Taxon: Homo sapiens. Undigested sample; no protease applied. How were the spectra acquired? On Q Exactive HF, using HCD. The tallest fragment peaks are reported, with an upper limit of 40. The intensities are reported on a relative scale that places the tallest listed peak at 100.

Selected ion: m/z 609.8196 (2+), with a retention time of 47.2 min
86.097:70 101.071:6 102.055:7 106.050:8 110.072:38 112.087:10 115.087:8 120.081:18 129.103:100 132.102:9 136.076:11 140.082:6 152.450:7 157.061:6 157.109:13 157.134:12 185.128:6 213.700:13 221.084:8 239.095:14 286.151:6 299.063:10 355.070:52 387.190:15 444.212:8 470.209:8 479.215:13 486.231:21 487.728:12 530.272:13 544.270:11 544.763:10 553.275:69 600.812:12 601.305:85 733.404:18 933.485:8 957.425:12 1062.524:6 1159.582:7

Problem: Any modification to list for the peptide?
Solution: The answer is no.

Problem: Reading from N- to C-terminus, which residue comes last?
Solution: L/I, that is, leucine or isoleucine.

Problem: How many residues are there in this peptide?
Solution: 10 amino acid residues.

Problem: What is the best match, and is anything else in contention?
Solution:
- REAEMRNSIL: 0.99

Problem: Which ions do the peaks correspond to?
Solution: 132.102 y_1; 733.404 y_6; 933.485 y_8; 1062.524 y_9; 286.151 b_2; 486.231 b_4; 387.190 b_6++; 444.212 b_7++; 487.728 b_8++; 544.270 b_9++; 957.425 b_8-NH3; 479.215 b_8-NH3++; 600.812 precursor-H2O++; 601.305 precursor-NH3++; 86.097 immonium L/I; 102.055 immonium E; 112.087 immonium R-NH3

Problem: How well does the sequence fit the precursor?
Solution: Theoretical m/z 609.8166; mass error +4.9 ppm.

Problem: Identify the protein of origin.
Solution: Programmed cell death protein 5 (PDCD5, O14737), residues 35 to 44.

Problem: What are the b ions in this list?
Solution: b2, b4, b6, b7, b8 and b9.

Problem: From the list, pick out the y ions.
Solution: y1, y6, y8 and y9.